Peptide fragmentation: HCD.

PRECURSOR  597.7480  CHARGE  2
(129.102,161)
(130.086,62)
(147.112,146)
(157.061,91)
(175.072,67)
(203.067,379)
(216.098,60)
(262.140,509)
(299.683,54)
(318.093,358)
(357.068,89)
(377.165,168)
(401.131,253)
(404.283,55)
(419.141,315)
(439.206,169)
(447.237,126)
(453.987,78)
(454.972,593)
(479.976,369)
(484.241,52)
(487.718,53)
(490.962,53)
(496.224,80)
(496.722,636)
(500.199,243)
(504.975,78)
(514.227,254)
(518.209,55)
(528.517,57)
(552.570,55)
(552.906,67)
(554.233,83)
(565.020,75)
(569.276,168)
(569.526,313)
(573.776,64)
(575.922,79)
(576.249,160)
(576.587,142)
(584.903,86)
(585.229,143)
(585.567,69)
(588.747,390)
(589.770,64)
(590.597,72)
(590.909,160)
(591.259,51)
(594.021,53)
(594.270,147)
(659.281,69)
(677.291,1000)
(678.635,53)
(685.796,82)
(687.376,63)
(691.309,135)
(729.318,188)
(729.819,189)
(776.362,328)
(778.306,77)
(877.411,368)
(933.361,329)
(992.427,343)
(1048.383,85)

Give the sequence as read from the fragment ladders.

The precursor, m/z 597.7480 with charge state 2+, has neutral mass 1193.481 Da.

y series, reading in from the C-terminus, initial value water plus a proton (19.018):
y1 147.112: +128.094 = K
y2 262.140: +115.028 = D
y3 377.165: +115.025 = D
y4 514.227: +137.062 = H
y5 677.291: +163.064 = Y
y6 776.362: +99.071 = V
y7 877.411: +101.049 = T
y8 992.427: +115.016 = D
The whole peptide (MH+) lies 202.06 above the last y ion, matching a mass that would fit A + M, or D + S

Reading the b ions from the N-terminus, with a proton (1.007) as the start:
b2 203.067: +202.060 = a mass that would fit A + M, or D + S
b3 318.093: +115.026 = D
b4 419.141: +101.048 = T
b5 518.209: +99.068 = V
b? 933.361: +415.152 = an unassigned stretch
b? 1048.383: +115.022 = D
What remains between the final b ion and the whole peptide (MH+, less water)? 128.10 = K

What the steps support is [202.060 Da]DTVYHDDK; they leave the rest open.

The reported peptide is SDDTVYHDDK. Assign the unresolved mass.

The gap of 202.060 is SD, calculated 202.059.
Whole peptide: calculated 1193.484 Da, measured 1193.481.

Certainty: 0.99
Fragment matches: 129.102 y1-H2O | 130.086 y1-NH3 | 147.112 y1 | 175.072 a2 | 203.067 b2 | 262.140 y2 | 318.093 b3 | 377.165 y3 | 401.131 b4-H2O | 419.141 b4 | 439.206 y7^2 | 487.718 y8-H2O^2 | 496.722 y8^2 | 500.199 b5-H2O | 514.227 y4 | 518.209 b5 | 554.233 y9^2 | 588.747 precursor-H2O^2 | 659.281 y5-H2O | 677.291 y5 | 776.362 y6 | 877.411 y7 | 933.361 b8 | 992.427 y8 | 1048.383 b9